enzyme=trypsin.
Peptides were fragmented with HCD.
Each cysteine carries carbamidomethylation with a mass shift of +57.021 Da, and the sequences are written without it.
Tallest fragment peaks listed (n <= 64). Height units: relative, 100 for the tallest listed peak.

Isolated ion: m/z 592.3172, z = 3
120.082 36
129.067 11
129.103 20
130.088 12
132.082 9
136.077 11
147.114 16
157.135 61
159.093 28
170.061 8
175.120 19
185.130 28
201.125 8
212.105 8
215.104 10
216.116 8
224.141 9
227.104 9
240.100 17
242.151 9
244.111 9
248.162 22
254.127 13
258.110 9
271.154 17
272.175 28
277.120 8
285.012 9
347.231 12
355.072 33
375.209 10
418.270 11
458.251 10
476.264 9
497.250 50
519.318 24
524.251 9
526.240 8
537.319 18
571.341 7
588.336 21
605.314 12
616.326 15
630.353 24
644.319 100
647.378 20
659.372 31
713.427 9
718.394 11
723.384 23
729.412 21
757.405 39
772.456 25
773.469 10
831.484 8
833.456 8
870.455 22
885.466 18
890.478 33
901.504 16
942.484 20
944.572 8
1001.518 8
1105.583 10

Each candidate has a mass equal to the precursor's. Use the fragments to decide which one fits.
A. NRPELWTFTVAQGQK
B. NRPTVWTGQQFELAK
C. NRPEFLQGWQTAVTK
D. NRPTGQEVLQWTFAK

C, namely NRPEFLQGWQTAVTK. Ion matches (b and y): 5 for A, 3 for B, 14 for C and 3 for D.

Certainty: high
Peak annotations: 120.082 imm(F); 129.103 y1-H2O; 130.088 y1-NH3; 147.114 y1; 159.093 imm(W); 201.125 y4-NH3²⁺; 216.116 GW-CO internal; 227.104 PE internal; 242.151 LQ internal; 244.111 GW internal; 248.162 y2; 254.127 b2-NH3; 271.154 b2; 277.120 EF internal; 347.231 y3; 418.270 y4; 497.250 b4; 519.318 y5; 616.326 a5; 630.353 y6-NH3; 644.319 b5; 647.378 y6; 729.412 a6; 757.405 b6; 833.456 y7; 885.466 b7; 890.478 y8; 942.484 b8; 1001.518 y9-NH3